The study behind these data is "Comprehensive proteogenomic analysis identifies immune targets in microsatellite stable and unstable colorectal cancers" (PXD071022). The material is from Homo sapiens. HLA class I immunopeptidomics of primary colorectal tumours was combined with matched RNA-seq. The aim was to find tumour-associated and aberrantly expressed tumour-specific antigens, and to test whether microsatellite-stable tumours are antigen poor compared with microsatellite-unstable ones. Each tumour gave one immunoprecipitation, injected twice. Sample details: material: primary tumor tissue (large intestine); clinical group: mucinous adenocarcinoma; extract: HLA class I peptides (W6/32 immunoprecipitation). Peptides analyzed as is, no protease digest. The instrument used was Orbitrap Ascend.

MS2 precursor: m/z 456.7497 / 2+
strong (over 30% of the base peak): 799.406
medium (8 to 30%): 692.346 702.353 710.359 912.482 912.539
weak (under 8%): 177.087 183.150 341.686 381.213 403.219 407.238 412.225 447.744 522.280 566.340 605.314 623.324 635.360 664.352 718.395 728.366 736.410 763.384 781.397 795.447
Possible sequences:
#1 LPGRGPGTSA (prob. 99%)
Modifications: none
Chemical formula: C38H65N13O13
Theoretical neutral mass: 911.4825 Da
Error: +2.6 ppm
Intensity explained: 69%
Bond coverage: 5 of 9
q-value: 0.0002
From protein: Serine/threonine-protein kinase PINK1, mitochondrial (PINK1, Q9BXM7)
Protein's organism: Homo sapiens
Peak labels: 177.087 = y2 | 183.150 = a2 | 403.219 = b9-18^2 | 407.238 = b4-17 | 412.225 = b9^2 | 447.744 = p-18^2 | 522.280 = int. PGRGPG | 635.360 = b7 | 702.353 = y8 | 718.395 = b8-18 | 736.410 = b8 | 781.397 = y9-18 | 799.406 = y9